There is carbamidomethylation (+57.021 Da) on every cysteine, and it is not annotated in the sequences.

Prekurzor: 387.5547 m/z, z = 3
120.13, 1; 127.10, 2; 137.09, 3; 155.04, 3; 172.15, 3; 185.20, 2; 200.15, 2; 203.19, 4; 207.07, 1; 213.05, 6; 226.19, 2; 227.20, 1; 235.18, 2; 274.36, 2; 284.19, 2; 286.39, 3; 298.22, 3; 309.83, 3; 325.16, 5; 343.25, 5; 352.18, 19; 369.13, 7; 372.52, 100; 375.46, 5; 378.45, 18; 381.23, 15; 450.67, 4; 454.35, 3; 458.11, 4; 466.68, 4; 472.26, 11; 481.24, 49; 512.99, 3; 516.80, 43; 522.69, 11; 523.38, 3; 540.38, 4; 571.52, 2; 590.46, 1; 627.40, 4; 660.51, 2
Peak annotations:
155.04  y1 +K(+8.01)
352.18  y6²⁺
458.11  b5
137.09  y1-H2O
Shortlist: {"IGDGDIEK(+8.01)VAK(+8.01)": "moderate"}
Observed mass: 1159.642 Da

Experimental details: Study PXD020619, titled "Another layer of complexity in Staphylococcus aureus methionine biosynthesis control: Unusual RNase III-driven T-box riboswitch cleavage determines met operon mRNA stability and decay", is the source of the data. The sample derives from Staphylococcus aureus subsp. aureus str. Newman. The sample: strain: Newman; material: cells; medium: chemically defined medium without methionine; treatment: methionine addition after methionine deprivation; dose: 10 mM methionine. Proteolysis was carried out with trypsin. Expect fragment mass errors of up to 0.5 m/z.